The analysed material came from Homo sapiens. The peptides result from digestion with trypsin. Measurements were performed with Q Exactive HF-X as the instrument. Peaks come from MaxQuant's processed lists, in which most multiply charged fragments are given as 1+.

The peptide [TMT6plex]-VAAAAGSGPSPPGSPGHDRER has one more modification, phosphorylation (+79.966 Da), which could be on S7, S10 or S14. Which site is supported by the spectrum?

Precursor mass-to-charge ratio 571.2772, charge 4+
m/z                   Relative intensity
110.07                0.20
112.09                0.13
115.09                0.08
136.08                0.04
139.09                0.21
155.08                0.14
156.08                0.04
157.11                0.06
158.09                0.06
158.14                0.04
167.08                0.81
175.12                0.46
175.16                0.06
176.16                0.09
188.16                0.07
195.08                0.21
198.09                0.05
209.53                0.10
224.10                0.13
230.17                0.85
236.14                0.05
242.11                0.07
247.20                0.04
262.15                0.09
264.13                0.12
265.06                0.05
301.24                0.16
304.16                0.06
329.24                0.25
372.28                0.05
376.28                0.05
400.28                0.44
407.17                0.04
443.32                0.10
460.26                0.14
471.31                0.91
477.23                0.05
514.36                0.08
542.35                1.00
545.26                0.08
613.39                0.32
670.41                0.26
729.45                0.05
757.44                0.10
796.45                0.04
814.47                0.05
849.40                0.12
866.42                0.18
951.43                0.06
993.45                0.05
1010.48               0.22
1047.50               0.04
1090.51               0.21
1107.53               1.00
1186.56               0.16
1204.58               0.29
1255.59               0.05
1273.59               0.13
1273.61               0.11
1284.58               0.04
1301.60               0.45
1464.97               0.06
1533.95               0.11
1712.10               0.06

Compatible with b7 at 757.44 and b8 at 814.47: S10. Not compatible: S7. A modification at S10 accounts for y9 at 1010.48, y10 at 1107.53 and y11 at 1204.58, whereas one at S14 does not. So it is S10: [TMT6plex]-VAAAAGSGPS[Phospho]PPGSPGHDRER.

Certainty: almost certain
Identified fragments:
542.35	b4
1107.53	y10
471.31	b3
230.17	intact tag
175.12	y1
400.28	b2
613.39	b5
1204.58	y11
670.41	b6
329.24	b1
1010.48	y9
1090.51	y10-17
110.07	imm(H)
866.42	y7
301.24	a1
1186.56	y11-18
155.08	int GP
460.26	y3
112.09	imm(R-17)
224.10	int SGP-18
849.40	y7-17
1273.61	y12-98
757.44	b7
443.32	a3
514.36	a4
545.26	y10-18^2+
242.11	int SGP
304.16	y2
158.09	y1-17
157.11	y1-18
814.47	b8
372.28	a2
265.06	int PS[Phospho]
477.23	y8^2+
993.45	y9-17
729.45	a7
796.45	b8-18
407.17	int PGHD